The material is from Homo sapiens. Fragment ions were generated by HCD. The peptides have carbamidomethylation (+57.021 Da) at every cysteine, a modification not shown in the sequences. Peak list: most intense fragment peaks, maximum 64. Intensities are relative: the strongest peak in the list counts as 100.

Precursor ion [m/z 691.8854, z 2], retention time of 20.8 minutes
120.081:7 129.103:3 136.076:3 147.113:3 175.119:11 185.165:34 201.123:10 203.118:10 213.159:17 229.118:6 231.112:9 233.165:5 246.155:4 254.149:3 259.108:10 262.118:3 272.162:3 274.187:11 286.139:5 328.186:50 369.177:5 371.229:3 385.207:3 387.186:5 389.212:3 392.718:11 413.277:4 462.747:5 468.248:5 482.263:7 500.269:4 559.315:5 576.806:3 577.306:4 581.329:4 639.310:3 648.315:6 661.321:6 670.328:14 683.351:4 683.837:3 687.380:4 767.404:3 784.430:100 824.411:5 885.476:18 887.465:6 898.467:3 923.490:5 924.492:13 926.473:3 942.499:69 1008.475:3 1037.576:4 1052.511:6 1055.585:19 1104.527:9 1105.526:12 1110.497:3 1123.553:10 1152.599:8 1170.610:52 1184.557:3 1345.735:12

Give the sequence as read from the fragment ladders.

For the precursor at m/z 691.8854 in charge state 2+, the neutral mass is 1381.756 Da.

y series from the C-terminal end, starting value H2O + H+ (19.018):
y1 175.119: +156.101 = R
y2 246.155: +71.036 = A
y ion 559.315: +313.160 = residues not identified by this step
y ion 687.380: +128.065 = Q
y ion 784.430: +97.050 = P
y ion 885.476: +101.046 = T
y ion 942.499: +57.023 = G
y ion 1055.585: +113.086 = L/I
y ion 1170.610: +115.025 = D
From the last y ion to the intact peptide (MH+): 212.15 = a gap that fits L/I + V (order open)

Starting from a proton (1.007), the b series reads from the N-terminus:
b2 213.159: +212.152 = a gap that fits L/I + V (order open)
b3 328.186: +115.027 = D

Result: (212.152 Da)DLGTPQ(313.160 Da)AR, incomplete where a mass is shown. L stands for leucine or isoleucine, which have the same mass.

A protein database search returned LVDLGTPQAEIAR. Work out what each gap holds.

LV weighs 212.152, for the gap of 212.152.
AEI weighs 313.164, for the gap of 313.160.
Peptide mass: 1381.757 Da (calculated).

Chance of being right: 99%
Peak assignments:
175.119,y1
246.155,y2
559.315,y5
687.380,y6
784.430,y7
392.718,y7++
885.476,y8
942.499,y9
1055.585,y10
1170.610,y11
213.159,b2
328.186,b3
767.404,y7-NH3
924.492,y9-H2O
462.747,y9-H2O++
1037.576,y10-H2O
1152.599,y11-H2O
576.806,y11-H2O++
581.329,b6-H2O
185.165,a2
201.123,int. DL-CO
229.118,int. DL
254.149,int. LGT-H2O
272.162,int. LGT
286.139,int. DLG
385.207,int. VDLG
387.186,int. DLGT
577.306,y11-H2O++ isotope